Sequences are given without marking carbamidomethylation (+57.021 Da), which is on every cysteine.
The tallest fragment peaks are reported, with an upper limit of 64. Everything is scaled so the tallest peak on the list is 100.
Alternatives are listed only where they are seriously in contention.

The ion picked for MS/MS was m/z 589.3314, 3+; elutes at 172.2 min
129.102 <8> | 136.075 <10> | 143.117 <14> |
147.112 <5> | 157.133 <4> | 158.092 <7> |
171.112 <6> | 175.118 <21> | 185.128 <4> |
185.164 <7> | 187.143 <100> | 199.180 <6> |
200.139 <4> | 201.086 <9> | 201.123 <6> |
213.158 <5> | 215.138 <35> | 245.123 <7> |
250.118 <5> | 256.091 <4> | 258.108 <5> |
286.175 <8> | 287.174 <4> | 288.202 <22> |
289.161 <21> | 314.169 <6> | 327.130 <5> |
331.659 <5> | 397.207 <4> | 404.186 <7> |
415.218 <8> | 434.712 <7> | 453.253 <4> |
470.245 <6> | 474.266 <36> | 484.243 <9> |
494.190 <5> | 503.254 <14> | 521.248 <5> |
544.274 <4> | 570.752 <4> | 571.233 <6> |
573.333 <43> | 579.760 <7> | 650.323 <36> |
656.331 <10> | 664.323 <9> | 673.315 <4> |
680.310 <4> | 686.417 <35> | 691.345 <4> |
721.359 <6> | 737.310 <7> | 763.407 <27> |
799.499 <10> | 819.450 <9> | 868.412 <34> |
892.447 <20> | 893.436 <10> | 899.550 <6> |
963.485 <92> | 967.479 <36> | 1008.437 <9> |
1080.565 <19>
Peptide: AALREDPDVILVGEIR
Assignment confidence: almost certain, 99%
Modifications: none | Formula: C77H132N22O25 | Calculated monoisotopic mass: 1764.9734 Da | Precursor mass error: -0.6 ppm | Bonds covered: 8 of 15 | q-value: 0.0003
What each peak is:
129.102 <8> ? | 136.075 <10> ? | 143.117 <14> ? |
147.112 <5> ? | 157.133 <4> ? | 158.092 <7> y1-NH3 |
171.112 <6> ? | 175.118 <21> y1 | 185.128 <4> ? |
185.164 <7> ? | 187.143 <100> ? | 199.180 <6> ? |
200.139 <4> ? | 201.086 <9> ? | 201.123 <6> ? |
213.158 <5> ? | 215.138 <35> ? | 245.123 <7> ? |
250.118 <5> ? | 256.091 <4> ? | 258.108 <5> ? |
286.175 <8> ? | 287.174 <4> ? | 288.202 <22> y2 |
289.161 <21> ? | 314.169 <6> ? | 327.130 <5> ? |
331.659 <5> ? | 397.207 <4> ? | 404.186 <7> ? |
415.218 <8> ? | 434.712 <7> b8++ | 453.253 <4> ? |
470.245 <6> ? | 474.266 <36> y4 | 484.243 <9> b9++ |
494.190 <5> ? | 503.254 <14> ? | 521.248 <5> ? |
544.274 <4> ? | 570.752 <4> ? | 571.233 <6> ? |
573.333 <43> y5 | 579.760 <7> ? | 650.323 <36> ? |
656.331 <10> b6 | 664.323 <9> ? | 673.315 <4> ? |
680.310 <4> ? | 686.417 <35> y6 | 691.345 <4> ? |
721.359 <6> ? | 737.310 <7> ? | 763.407 <27> ? |
799.499 <10> y7 | 819.450 <9> ? | 868.412 <34> b8 |
892.447 <20> ? | 893.436 <10> ? | 899.550 <6> ? |
963.485 <92> ? | 967.479 <36> b9 | 1008.437 <9> ? |
1080.565 <19> b10

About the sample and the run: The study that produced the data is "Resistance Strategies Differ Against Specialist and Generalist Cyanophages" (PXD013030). Experimental condition: organism: Synechococcus; treatment: cyanophage infection. Proteolytic enzyme: trypsin. Mass spectrometer: Q Exactive. Fragmentation method: HCD.